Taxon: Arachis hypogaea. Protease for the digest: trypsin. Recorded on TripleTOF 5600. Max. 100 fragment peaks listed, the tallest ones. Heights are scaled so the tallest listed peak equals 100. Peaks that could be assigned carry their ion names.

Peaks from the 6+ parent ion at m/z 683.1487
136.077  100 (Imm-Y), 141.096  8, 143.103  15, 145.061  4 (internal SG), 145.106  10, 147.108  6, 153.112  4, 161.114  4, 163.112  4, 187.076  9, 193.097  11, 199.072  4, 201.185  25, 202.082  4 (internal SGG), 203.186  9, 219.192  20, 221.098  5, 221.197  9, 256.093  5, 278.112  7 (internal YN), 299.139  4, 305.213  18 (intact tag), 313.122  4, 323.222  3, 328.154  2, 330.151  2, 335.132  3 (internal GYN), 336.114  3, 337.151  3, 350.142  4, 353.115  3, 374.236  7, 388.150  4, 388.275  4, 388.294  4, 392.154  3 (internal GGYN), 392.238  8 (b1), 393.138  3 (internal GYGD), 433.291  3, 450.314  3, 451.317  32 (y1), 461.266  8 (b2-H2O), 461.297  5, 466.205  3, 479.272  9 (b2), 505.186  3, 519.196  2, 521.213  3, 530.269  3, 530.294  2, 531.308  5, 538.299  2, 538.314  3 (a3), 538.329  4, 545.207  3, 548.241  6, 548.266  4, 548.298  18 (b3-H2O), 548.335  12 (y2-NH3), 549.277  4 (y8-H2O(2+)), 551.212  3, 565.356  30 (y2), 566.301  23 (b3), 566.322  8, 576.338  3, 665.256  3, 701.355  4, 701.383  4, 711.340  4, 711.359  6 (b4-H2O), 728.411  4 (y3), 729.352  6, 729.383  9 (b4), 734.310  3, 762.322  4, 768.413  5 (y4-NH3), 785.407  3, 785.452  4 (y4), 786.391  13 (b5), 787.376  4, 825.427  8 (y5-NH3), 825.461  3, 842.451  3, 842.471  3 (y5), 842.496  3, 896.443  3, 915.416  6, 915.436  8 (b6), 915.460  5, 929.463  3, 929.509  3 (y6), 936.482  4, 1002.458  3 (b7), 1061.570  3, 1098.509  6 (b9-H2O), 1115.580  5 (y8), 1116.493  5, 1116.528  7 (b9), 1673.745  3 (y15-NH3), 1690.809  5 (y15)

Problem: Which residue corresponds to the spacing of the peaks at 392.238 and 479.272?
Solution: The step is 87.034; serine (S) has residue mass 87.032 and matches it.

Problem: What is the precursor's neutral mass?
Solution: Using (m/z − 1.00728) × 6, the mass is 4092.849 Da.

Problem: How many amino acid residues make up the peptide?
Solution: Residues: 33.

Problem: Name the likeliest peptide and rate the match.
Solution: (itraq8)-SSSYGESGGYGDQGGYDK(itraq8)PSGGGGYGESGGYNK(itraq8) (99%)

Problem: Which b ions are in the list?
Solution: b1, b2, b3, b4, b5, b6, b7 and b9.

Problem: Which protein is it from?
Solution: Abscisic stress-ripening protein (Ahy_B09g099345, A0A444XUG3), residues 72 to 104.